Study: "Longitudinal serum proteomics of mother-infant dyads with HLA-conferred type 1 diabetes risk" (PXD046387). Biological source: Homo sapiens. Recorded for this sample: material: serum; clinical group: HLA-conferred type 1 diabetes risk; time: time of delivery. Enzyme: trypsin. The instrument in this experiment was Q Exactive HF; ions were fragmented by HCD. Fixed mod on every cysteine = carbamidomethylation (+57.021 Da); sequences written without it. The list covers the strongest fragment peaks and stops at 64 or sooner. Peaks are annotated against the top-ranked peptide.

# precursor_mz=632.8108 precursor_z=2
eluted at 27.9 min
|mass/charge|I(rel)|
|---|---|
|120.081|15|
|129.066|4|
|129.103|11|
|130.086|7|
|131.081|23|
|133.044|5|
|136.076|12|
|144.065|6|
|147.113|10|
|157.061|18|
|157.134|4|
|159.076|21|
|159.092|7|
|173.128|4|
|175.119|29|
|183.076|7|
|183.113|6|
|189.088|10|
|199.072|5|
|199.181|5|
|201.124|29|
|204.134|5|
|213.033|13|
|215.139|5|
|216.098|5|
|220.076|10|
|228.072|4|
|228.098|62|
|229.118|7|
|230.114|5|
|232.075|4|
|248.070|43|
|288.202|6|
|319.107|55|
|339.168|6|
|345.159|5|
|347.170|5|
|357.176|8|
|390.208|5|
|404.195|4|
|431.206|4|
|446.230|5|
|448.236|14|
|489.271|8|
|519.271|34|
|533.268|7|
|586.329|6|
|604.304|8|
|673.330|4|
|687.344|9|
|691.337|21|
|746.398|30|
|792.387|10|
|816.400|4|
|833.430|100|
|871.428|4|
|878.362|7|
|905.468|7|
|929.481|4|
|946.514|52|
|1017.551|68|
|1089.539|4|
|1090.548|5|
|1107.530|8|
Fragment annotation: 133.044 = immonium C(cam); 173.128 = internal-LS-CO; 175.119 = y1+; 183.113 = internal-LS-H2O; 201.124 = internal-LS; 220.076 = a2+; 232.075 = internal-CA; 248.070 = b2+; 288.202 = y2+; 319.107 = b3+; 345.159 = internal-CAL; 431.206 = y3-NH3+; 448.236 = y3+; 519.271 = y4+; 746.398 = y6+; 816.400 = y7-NH3+; 833.430 = y7+; 929.481 = y8-NH3+; 946.514 = y8+; 1017.551 = y9+
Potential peptides:
1) SCALSNLACIR, probability 99%
Modified residues: only the fixed ones; Molecular formula: C50H89N17O17S2; Theoretical neutral mass: 1263.6064 Da; Error: +0.5 ppm; Matched intensity: 55%; Bonds covered: 8 of 10; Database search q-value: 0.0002; Organism: Homo sapiens
Further peaks fit a co-eluting peptide: DIQMTQSPSTLSASVGDR (3+), giving 229.118 = b2+; 347.170 = y3+; 357.176 = b3+; 533.268 = y5+; 604.304 = y6+; 691.337 = y7+; 905.468 = y9+